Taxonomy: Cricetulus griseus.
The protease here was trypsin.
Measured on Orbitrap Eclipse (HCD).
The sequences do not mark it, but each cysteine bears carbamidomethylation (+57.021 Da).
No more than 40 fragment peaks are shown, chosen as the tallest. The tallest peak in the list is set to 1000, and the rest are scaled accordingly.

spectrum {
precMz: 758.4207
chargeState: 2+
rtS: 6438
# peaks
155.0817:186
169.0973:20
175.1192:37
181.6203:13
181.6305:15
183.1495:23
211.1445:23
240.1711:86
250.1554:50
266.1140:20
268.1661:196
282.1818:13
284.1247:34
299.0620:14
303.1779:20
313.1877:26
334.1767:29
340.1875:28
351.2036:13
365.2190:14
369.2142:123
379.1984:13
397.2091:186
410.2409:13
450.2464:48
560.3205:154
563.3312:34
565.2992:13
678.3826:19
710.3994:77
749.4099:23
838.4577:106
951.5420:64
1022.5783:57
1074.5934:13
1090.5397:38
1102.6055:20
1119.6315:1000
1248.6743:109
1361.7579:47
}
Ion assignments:
155.08 → b2
169.10 → PA internal
175.12 → y1
183.15 → PL-28 internal
211.14 → PL internal
240.17 → a3
250.16 → b3-18
268.17 → b3
282.18 → PAL internal
303.18 → y2
313.19 → ALQ internal
340.19 → PLE internal
369.21 → a4
379.20 → b4-18
397.21 → b4
410.24 → PALQ internal
450.25 → y3
560.32 → y9^2
563.33 → y4
565.30 → b6
678.38 → b7
710.40 → y5
749.41 → parent-18^2
838.46 → y6
951.54 → y7
1022.58 → y8
1102.61 → y9-17
1119.63 → y9
1248.67 → y10
1361.76 → y11
Peptide call: GPLEPALQFLFQR (0.99)
Formula: C72H110N18O18
Mass error: +1.5 ppm
Bonds covered: 11 of 12
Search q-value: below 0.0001
Protein match: Monofunctional C1-tetrahydrofolate synthase, mitochondrial (Mthfd1l, G3GU10)
Observed mass: 1514.827 Da
Order not shown by the fragments: G1-P2